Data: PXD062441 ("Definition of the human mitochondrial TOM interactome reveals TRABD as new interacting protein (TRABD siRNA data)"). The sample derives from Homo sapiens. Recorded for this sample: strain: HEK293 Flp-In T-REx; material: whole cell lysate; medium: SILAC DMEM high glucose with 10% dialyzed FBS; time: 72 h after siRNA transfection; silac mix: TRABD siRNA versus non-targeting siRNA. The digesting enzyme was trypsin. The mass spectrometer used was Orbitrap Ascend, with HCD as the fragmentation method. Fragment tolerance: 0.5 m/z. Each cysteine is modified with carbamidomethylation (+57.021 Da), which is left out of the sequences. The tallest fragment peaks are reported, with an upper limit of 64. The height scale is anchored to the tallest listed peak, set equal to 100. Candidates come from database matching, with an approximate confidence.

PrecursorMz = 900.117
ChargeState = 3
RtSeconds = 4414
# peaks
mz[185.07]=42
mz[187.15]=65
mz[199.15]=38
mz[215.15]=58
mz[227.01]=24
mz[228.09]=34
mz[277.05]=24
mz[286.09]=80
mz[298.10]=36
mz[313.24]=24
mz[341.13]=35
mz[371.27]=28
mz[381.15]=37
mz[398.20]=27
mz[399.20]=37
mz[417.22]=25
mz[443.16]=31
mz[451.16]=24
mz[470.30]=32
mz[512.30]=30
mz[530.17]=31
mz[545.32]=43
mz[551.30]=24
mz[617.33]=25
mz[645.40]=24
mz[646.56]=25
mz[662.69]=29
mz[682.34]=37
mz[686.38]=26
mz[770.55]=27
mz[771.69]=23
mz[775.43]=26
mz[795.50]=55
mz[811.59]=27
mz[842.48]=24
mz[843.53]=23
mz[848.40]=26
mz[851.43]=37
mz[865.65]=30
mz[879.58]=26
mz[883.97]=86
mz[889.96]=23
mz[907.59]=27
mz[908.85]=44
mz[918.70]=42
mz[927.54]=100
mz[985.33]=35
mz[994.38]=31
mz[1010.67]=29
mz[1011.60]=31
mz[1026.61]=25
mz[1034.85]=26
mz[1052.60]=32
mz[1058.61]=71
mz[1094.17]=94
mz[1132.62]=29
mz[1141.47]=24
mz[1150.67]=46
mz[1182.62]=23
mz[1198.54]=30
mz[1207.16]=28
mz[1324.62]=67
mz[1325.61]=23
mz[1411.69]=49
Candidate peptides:
- TLALLAFDSPEESPFGDLLHTMQR(+10.01) (0.99)
Modified residues: a heavy SILAC label on R24 | Formula: C114[13C]6H186N26[15N]4O38S | Share of listed intensity explained: 50% | From protein: Glucose-induced degradation protein 8 homolog (GID8, Q9NWU2) | Position in protein: 146-169 | Species: Homo sapiens | Observed mass: 2697.329 Da
Fragment annotation: y1 (185.07) | a2 (187.15) | b2 (215.15) | b3 (286.09) | y2 (313.24) | a4 (371.27) | y6++ (398.20) | b4 (399.20) | b5 (512.30) | y4 (545.32) | y5 (682.34) | y6 (795.50) | y15++ (883.97) | y16++ (927.54) | y17++ (985.33) | b10-H2O (1011.60) | y18++ (1058.61) | y19++ (1094.17) | y20++ (1150.67) | y21++ (1207.16) | y11 (1324.62) | y11 13C (1325.61) | y12 (1411.69)